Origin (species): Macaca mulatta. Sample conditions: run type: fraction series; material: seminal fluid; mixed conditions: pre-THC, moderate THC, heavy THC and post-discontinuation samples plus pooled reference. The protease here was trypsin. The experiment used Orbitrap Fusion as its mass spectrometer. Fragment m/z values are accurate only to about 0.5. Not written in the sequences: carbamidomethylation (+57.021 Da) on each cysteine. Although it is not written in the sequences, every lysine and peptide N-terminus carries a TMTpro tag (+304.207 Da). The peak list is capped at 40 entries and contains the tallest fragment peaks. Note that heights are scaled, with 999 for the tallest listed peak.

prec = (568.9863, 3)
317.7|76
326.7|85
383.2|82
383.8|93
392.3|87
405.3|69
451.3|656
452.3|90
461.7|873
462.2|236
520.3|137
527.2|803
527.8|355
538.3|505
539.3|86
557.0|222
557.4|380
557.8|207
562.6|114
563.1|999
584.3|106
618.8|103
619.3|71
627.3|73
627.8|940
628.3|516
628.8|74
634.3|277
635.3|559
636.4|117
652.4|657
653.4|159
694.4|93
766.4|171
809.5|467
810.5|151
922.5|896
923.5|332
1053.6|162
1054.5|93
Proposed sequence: EFIDLMNSK
Conf.: 99%
Precursor error: -2.5 ppm
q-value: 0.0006
Observed mass: 1703.937 Da
Residues whose order the peaks leave open: E1-I3
Assignments: [(317.7, "y(3)-H2O++"), (326.7, "y(3)++"), (383.2, "y(4)-H2O++"), (392.3, "y(4)++"), (405.3, "b(4)++"), (451.3, "y(1)"), (452.3, "y(1) iso1"), (461.7, "b(5)++"), (520.3, "y(2)-H2O"), (527.2, "b(6)++"), (538.3, "y(2)"), (539.3, "y(2) iso1"), (584.3, "b(7)++"), (618.8, "b(8)-H2O++"), (627.3, "y(8)-H2O++"), (627.8, "b(8)++"), (634.3, "y(3)-H2O"), (635.3, "y(3)-NH3"), (652.4, "y(3)"), (653.4, "y(3) iso1"), (694.4, "b(3)"), (766.4, "y(4)-NH3"), (809.5, "b(4)"), (810.5, "b(4) iso1"), (922.5, "b(5)"), (923.5, "b(5) iso1"), (1053.6, "b(6)"), (1054.5, "b(6) iso1")]